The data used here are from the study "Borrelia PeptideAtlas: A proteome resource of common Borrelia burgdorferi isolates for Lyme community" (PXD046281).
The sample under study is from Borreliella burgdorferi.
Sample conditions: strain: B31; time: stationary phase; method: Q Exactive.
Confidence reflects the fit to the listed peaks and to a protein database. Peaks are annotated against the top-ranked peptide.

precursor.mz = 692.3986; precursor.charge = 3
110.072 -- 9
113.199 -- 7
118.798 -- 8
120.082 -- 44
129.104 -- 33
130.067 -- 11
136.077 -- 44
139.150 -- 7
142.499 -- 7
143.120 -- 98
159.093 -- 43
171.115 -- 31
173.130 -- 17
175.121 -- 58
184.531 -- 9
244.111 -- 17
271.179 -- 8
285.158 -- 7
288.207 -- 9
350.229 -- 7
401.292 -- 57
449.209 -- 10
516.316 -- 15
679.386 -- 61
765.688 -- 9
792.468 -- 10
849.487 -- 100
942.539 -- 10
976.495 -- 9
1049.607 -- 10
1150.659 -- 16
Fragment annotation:
  849.487 y7+
  143.120 a2+
  679.386 y5+
  175.121 y1+
  401.292 y3+
  136.077 immonium Y
  159.093 immonium W
  171.115 b2+
  244.111 internal GW
  1150.659 y10+
  516.316 y4+
  1049.607 y9+
  449.209 internal GLYD
  792.468 y6+
  288.207 y2+
  271.179 y2-NH3+
Plausible peptides:
  GIIN(+0.98)GLGWITSIGLYDILR: 75%
  GIINGLGWITSIGLYDILR as its M+1 isotope: 25%
Neutral mass: 2074.174 Da